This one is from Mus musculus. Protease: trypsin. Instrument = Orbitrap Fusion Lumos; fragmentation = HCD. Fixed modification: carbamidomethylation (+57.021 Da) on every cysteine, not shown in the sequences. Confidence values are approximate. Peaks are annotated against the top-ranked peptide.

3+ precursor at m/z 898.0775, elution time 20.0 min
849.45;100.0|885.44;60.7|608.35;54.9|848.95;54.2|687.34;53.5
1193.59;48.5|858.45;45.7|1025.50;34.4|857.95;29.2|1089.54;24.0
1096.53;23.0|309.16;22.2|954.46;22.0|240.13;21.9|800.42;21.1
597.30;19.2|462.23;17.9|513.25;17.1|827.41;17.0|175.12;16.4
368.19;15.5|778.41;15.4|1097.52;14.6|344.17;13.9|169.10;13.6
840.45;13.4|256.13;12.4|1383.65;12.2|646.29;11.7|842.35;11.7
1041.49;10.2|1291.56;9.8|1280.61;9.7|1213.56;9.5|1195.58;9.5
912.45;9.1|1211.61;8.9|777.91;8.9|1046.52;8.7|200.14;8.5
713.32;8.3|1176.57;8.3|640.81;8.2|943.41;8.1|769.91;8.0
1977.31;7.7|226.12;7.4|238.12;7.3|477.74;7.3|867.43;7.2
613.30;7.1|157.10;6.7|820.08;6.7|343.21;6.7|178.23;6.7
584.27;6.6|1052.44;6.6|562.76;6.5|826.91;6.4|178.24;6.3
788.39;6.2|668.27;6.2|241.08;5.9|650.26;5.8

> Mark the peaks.
y1 +R: 175.12
y4 +SAE: 462.23
y6 +PQ: 687.34
y6²⁺: 344.17
y7 +T: 788.39
y8 +P: 885.44
y9 +S[+79.9663]: 1052.44
y12 +PAA: 1291.56
y12²⁺: 646.29
b2 +AK: 200.14
b9: 912.45
b10 +E: 1041.49
b12 +TA: 1213.56
y8-H2O: 867.43
y9-H3PO4: 954.46
y9-H3PO4²⁺: 477.74
y10-H3PO4: 1025.50
y10-H3PO4²⁺: 513.25
y11-H3PO4: 1096.53
y12-H3PO4: 1193.59
y12-H3PO4²⁺: 597.30
y13-H3PO4²⁺: 640.81
b14-H2O: 1383.65
int PA: 169.10
int PQ: 226.12
int SPA-H2O: 238.12
int PAA: 240.13
int SPA: 256.13
int PAAQ: 368.19
int PAAQSE: 584.27

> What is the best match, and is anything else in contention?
{"AKPAAQSEEETATSPAAS[+79.9663]PTPQSAER": 0.99}

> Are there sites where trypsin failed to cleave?
There are none.